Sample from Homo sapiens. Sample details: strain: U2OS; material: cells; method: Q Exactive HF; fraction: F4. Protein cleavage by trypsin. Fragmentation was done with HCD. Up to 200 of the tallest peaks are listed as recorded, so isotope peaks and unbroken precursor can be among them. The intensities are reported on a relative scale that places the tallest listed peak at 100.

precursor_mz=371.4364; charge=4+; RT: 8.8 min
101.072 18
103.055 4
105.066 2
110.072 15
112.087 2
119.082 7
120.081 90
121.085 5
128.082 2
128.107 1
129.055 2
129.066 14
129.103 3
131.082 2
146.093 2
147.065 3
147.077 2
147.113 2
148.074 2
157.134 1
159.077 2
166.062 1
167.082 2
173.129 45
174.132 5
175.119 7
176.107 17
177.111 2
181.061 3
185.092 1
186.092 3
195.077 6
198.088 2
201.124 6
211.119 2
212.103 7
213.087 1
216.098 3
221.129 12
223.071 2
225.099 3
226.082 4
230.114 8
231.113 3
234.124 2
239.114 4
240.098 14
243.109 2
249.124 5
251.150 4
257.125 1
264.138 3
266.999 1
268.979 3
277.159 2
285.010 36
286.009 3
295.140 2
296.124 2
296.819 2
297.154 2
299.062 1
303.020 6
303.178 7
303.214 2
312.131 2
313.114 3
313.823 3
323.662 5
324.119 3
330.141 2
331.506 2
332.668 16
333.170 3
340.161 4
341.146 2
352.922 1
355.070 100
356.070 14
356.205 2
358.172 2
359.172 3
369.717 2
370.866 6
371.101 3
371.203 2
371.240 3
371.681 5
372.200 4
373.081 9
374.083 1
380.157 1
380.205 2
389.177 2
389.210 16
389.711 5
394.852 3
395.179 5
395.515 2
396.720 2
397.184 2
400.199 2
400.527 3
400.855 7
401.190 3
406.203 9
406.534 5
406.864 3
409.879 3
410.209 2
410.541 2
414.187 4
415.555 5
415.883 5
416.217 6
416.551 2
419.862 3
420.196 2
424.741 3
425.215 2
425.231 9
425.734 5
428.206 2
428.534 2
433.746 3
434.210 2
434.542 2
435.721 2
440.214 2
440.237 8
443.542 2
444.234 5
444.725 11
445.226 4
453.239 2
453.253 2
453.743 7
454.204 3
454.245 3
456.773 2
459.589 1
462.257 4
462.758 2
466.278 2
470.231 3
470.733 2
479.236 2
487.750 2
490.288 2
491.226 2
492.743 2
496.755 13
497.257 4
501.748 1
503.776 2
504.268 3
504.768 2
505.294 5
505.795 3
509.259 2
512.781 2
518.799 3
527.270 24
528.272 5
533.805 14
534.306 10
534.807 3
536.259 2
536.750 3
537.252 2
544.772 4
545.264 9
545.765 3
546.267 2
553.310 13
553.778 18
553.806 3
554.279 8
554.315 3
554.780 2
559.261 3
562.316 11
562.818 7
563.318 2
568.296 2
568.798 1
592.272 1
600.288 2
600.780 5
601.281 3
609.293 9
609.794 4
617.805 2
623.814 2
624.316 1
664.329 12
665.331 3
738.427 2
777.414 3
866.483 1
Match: FTQNSQLHSHQR
Certainty: 0.99
PTMs: none | Share of listed intensity explained: 35% | Bonds covered: 10 of 11 | Protein: Zinc finger protein 224 (ZNF224, Q9NZL3) | Residues: 577-588 | Species: Homo sapiens
Assignments: 175.119 (y1+), 303.178 (y2+), 440.237 (y3+), 527.270 (y4+), 264.138 (y4++), 664.329 (y5+), 332.668 (y5++), 777.414 (y6+), 389.210 (y6++), 453.239 (y7++), 496.755 (y8++), 331.506 (y8+++), 553.778 (y9++), 617.805 (y10++), 249.124 (b2+), 491.226 (b4+), 509.259 (y4-H2O+), 323.662 (y5-H2O++), 380.205 (y6-H2O++), 444.234 (y7-H2O++), 444.725 (y7-NH3++), 487.750 (y8-H2O++), 544.772 (y9-H2O++), 545.264 (y9-NH3++), 609.293 (y10-NH3++), 231.113 (b2-H2O+), 359.172 (b3-H2O+), 221.129 (a2+), 312.131 (int QNS-H2O), 330.141 (int QNS), 101.072 (immonium Q), 110.072 (immonium H), 112.087 (immonium R-NH3), 120.081 (immonium F), 121.085 (immonium F 13C), 333.170 (y5++ 13C), 389.711 (y6++ 13C), 445.226 (y7-NH3++ 13C), 497.257 (y8++ 13C), 528.272 (y4+ 13C), 545.765 (y9-NH3++ 13C), 546.267 (y9-NH3++ 13C2), 554.279 (y9++ 13C), 554.780 (y9++ 13C2), 609.794 (y10-NH3++ 13C), 665.331 (y5+ 13C)